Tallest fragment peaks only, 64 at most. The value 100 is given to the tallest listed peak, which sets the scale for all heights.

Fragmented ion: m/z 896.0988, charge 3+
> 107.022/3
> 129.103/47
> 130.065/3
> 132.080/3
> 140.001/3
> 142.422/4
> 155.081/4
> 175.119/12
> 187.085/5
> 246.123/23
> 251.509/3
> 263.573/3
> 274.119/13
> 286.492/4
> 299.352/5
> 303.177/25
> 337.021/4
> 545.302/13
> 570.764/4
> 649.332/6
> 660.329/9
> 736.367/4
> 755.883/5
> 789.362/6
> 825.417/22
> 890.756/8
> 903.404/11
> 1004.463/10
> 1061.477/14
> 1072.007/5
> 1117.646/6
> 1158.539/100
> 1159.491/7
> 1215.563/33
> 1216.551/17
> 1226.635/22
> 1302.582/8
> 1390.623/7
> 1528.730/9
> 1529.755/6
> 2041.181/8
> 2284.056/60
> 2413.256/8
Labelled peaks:
1158.539,y10+
1215.563,y11+
303.177,y2+
246.123,a2+
1226.635,b10+
1061.477,y9+
545.302,y4+
274.119,b2+
175.119,y1+
903.404,y7+
1004.463,y8+
660.329,y5+
1528.730,b14+
1302.582,y12+
649.332,b11++
789.362,y6+
755.883,b14-H2O++
736.367,b13++
570.764,y10-H2O++
155.081,int(GP)
Peptide call: SWKPRSQLQDASSGPGTNEDLEQR
Confidence: 0.99
Molecular formula: C111H176N36O42 | Calculated monoisotopic mass: 2685.2743 Da | Intensity explained: 58% | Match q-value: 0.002 | Measured neutral mass: 2685.275 Da

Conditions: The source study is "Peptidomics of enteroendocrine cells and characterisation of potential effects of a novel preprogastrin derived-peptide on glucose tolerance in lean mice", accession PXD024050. Organism(s): Mus musculus. No enzymatic digestion preceded the measurement of these peptides. The instrument was Q Exactive.